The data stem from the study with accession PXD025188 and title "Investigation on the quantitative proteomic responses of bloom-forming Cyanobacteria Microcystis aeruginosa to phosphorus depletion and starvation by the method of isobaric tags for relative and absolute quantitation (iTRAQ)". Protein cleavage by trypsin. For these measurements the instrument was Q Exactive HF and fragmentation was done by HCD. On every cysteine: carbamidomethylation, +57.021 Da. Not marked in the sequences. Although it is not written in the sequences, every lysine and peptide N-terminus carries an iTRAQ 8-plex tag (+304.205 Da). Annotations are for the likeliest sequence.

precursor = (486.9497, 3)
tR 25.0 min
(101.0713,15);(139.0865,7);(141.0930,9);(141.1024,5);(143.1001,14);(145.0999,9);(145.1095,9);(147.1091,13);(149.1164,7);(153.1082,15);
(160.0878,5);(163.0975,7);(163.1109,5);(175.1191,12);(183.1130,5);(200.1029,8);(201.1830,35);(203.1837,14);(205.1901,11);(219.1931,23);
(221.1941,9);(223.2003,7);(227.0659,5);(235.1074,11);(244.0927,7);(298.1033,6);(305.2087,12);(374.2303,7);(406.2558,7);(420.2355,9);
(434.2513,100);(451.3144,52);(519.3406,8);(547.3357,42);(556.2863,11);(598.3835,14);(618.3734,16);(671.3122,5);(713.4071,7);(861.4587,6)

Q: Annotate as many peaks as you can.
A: 451.31 -> y1, 598.38 -> y2, 713.41 -> y3, 434.25 -> b1, 547.34 -> b2, 618.37 -> b3, 861.46 -> b5, 406.26 -> a1, 519.34 -> a2, 200.10 -> int. AQ, 244.09 -> int. QD, 101.07 -> Imm-Q, 305.21 -> tag ion

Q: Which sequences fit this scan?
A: ELAQDFK (prob. 99%)

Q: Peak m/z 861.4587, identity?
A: m/z 861.4587 corresponds to b5, i.e. the first 5 residues (ELAQD), charge 1+.